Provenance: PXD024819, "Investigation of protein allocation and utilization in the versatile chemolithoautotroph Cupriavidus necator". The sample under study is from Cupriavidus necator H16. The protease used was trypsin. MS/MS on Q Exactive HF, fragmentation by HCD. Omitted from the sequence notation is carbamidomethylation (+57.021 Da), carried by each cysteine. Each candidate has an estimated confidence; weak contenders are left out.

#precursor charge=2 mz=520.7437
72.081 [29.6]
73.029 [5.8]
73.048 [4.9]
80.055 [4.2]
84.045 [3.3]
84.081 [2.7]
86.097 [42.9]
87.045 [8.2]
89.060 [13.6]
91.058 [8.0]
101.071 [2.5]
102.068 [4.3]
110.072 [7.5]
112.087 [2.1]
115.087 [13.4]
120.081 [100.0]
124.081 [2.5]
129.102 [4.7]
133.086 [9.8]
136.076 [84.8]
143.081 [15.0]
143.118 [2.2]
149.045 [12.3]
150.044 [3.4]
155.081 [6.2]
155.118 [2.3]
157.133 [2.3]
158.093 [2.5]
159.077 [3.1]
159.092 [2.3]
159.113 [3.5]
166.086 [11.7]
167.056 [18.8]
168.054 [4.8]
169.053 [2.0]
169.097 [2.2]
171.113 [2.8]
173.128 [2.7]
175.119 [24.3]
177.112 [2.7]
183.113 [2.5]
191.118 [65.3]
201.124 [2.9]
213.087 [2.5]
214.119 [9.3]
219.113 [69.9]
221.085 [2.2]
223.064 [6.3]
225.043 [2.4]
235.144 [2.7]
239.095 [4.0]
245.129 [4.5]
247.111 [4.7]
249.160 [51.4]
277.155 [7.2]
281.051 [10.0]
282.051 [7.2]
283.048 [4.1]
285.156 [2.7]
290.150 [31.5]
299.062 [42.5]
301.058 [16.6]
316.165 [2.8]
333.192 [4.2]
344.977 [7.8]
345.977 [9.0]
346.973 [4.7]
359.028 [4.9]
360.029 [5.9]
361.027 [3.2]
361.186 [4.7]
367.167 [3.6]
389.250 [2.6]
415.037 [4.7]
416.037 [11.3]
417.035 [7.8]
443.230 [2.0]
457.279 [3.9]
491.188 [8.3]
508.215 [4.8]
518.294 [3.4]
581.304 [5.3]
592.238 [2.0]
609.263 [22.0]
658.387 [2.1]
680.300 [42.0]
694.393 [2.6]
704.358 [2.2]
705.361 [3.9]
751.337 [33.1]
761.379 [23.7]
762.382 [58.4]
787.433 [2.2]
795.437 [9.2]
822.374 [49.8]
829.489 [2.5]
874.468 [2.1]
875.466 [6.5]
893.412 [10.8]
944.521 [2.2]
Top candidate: FAAAATW[Dioxidation]DR
Probability: 80%
Other candidates: -
Precursor neutral mass: 1039.473 Da
Assigned peaks: {"y1": 175.119, "y3": 508.215, "y4": 609.263, "y5": 680.300, "y7": 822.374, "y8": 893.412, "b2": 219.113, "b3": 290.150, "b4": 361.186, "b7": 751.337, "y1-NH3": 158.093, "y3-NH3": 491.188, "y4-NH3": 592.238, "y6-H2O^2": 367.167, "a2": 191.118, "a4": 333.192, "int(AAA)": 214.119, "int(AAAA)": 285.156, "imm R-NH3": 112.087, "imm F": 120.081, "imm W": 159.092}